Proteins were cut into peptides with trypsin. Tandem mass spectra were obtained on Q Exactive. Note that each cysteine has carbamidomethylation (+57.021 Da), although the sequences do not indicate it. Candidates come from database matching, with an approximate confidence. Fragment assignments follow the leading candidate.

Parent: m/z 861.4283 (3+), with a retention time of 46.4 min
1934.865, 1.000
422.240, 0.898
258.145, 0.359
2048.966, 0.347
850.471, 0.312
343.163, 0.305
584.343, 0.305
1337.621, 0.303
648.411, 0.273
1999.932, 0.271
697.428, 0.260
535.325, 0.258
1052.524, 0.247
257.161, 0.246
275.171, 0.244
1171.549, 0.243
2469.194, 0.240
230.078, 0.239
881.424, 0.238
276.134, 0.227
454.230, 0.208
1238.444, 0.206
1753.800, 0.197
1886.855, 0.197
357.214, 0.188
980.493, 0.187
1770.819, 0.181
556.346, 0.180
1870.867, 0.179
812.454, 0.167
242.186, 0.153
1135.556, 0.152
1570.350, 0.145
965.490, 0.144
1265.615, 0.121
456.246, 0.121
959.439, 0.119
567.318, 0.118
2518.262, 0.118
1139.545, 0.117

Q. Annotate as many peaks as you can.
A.
230.08	internal DN
242.19	b2
257.16	y2-H2O
258.15	y2-NH3
275.17	y2
276.13	internal FQ
343.16	internal DNL
357.21	b3
422.24	y3
454.23	b4-NH3
456.25	internal DNLI
535.33	y4
556.35	a5
567.32	b5-NH3
584.34	b5
648.41	y5
697.43	b6
812.45	b7
850.47	y7
959.44	b17-NH3 2+
965.49	y8
980.49	b9-NH3
1052.52	y9
1753.80	y15-NH3
1770.82	y15
1870.87	b17-CH4SO
1934.87	b17
2469.19	y21

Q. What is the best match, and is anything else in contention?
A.
#1 LKDNLIDQGKEEM[+15.9949]SDSDIIFQK (0.99)

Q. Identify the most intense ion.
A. Peak at m/z 1934.865, assigned b17: the first 17 residues (LKDNLIDQGKEEMSDSD), charge 1+.

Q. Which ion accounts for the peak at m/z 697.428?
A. m/z 697.428 is labelled b6, which refers to the first 6 residues (LKDNLI), charge 1+.

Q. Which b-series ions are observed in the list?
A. b2, b3, b5, b6, b7 and b17.

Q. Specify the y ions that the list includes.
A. y2, y3, y4, y5, y7, y8, y9, y15 and y21.